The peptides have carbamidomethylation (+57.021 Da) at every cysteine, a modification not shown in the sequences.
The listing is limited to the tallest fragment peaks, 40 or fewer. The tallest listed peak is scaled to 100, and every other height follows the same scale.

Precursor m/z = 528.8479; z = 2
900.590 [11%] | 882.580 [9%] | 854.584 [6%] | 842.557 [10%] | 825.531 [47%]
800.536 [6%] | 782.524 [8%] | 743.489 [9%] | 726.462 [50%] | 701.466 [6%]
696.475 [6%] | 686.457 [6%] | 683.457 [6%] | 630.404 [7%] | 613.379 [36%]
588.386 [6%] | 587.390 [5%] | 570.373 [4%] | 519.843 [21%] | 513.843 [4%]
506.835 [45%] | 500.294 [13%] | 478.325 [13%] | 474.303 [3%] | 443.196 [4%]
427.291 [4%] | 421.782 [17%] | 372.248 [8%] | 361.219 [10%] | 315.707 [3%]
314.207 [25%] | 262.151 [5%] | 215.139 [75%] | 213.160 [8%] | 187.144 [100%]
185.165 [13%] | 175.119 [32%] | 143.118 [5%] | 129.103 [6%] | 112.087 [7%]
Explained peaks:
175.119	y1
262.151	y2
361.219	y3
630.404	y5
315.707	y5^2
743.489	y6
372.248	y6^2
842.557	y7
421.782	y7^2
478.325	y8^2
215.139	b2
314.207	b3
427.291	b4
696.475	b6
882.580	b8
500.294	y4-NH3
613.379	y5-NH3
726.462	y6-NH3
825.531	y7-NH3
187.144	a2
854.584	a8
519.843	p-H2O^2
185.165	int(LV-CO)
213.160	int(LV)
112.087	immonium R-NH3
Interpretation: TLVILRVSR [0.99]
Modifications: none
Monoisotopic mass: 1055.6815 Da
Cleavages seen: 7 of 8
Stretches of unproven order: L5-R6

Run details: Acquired with HCD fragmentation. These are synthetic peptides, not a digest.